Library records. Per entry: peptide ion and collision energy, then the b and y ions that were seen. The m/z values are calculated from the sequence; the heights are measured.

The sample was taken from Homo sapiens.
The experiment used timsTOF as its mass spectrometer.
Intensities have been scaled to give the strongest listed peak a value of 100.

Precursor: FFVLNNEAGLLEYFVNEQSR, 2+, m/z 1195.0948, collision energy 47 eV
262.151	29	y2
390.210	37	y3
394.213	62	b3
507.297	45	b4
633.295	100	y5
732.363	80	y6
864.425	76	b7
879.432	63	y7
935.462	64	b8
1042.495	48	y8
1105.568	36	b10
1171.538	57	y9
1218.652	27	b11
1284.622	25	y10
1347.694	43	b12
1454.727	45	y12
1654.807	29	y14

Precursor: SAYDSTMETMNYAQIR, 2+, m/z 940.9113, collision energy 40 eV
288.203	32	y2
322.140	25	b3
416.262	49	y3
437.167	18	b4
487.299	100	y4
524.199	37	b5
625.246	63	b6
650.362	58	y5
756.287	21	b7
764.405	52	y6
885.329	17	b8
895.445	14	y7
986.377	25	b9
996.493	88	y8
1117.418	7	b10
1125.536	29	y9
1231.461	32	b11
1256.576	10	y10
1357.624	30	y11
1394.524	11	b12
1444.656	14	y12
1465.561	9	b13
1559.683	10	y13
1593.620	9	b14

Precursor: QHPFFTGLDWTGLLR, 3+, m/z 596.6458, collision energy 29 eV
401.287	63	y3
458.309	49	y4
510.246	56	b4
522.251	36	b9++
559.356	70	y5
566.311	64	y10++
657.314	43	b5
745.436	100	y6
758.362	22	b6
815.383	87	b7
860.462	49	y7
928.468	45	b8
973.547	49	y8
1043.495	36	b9
1131.616	68	y10